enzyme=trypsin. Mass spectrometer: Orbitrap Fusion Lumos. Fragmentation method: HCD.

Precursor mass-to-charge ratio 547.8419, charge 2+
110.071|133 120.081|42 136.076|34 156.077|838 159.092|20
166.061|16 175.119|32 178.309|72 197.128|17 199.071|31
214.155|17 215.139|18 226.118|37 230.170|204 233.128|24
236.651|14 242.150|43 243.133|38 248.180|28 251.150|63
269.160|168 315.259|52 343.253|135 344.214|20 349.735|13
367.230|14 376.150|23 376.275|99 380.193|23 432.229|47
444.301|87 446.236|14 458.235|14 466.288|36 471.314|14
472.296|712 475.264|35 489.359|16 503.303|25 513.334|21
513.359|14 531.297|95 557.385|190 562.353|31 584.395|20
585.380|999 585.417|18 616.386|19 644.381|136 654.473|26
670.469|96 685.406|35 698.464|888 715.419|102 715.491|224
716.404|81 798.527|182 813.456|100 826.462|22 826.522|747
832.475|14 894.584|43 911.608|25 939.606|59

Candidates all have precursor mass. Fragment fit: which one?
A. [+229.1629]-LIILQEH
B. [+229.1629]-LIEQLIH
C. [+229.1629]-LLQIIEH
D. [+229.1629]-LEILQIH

Select D ([+229.1629]-LEILQIH). A count of matched b and y ions gives 3 for A, 6 for B, 4 for C and 8 for D.

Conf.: near certain, 98%
Annotation: 110.071 [immonium H]; 156.077 [y1]; 214.155 [internal LQ-CO]; 215.139 [internal EI-CO]; 230.170 [cleaved tag]; 242.150 [internal LQ]; 243.133 [internal EI]; 251.150 [y2-H2O]; 269.160 [y2]; 315.259 [a1]; 343.253 [b1]; 380.193 [y3-NH3]; 444.301 [a2]; 472.296 [b2]; 557.385 [a3]; 585.380 [b3]; 670.469 [a4]; 698.464 [b4]; 798.527 [a5]; 826.522 [b5]; 911.608 [a6]; 939.606 [b6]